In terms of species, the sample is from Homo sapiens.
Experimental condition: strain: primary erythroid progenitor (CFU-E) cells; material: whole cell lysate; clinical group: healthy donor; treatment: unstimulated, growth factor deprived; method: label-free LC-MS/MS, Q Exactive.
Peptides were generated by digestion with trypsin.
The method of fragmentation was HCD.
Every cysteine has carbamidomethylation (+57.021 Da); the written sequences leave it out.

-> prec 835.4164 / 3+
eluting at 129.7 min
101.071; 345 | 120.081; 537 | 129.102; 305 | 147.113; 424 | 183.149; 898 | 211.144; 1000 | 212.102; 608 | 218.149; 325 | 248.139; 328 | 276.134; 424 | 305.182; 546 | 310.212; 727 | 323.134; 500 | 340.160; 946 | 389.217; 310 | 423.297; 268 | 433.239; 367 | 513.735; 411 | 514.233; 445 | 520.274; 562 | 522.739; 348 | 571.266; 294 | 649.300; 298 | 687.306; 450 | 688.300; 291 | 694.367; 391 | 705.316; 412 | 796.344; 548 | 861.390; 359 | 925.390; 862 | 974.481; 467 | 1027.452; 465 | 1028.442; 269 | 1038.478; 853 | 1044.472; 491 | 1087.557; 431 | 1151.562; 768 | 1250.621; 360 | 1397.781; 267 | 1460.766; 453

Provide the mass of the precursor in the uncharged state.
2503.227 Da = 3 × (m/z − 1.00728).

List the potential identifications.
- QFIDSNPNQPLVILEM(ox)ESGASAK (firm)

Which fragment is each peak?
a1 = 101.071, imm F = 120.081, y1-H2O = 129.102, y1 = 147.113, int PL-CO = 183.149, int PL = 211.144, int NP = 212.102, y2 = 218.149, a2 = 248.139, b2 = 276.134, y3 = 305.182, int PLV = 310.212, int PNQ = 340.160, b3 = 389.217, int PLVI = 423.297, y5 = 433.239, y6 = 520.274, b6-H2O = 687.306, b6-NH3 = 688.300, b6 = 705.316, y8 = 796.344, y9-CH4SO = 861.390, y9 = 925.390, y10-CH4SO = 974.481, b9-NH3 = 1027.452, y10 = 1038.478, b9 = 1044.472, y11-CH4SO = 1087.557, y11 = 1151.562, y12 = 1250.621, y14 = 1460.766

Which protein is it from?
Alanine--tRNA ligase, cytoplasmic (AARS1, P49588), residues 847 to 869.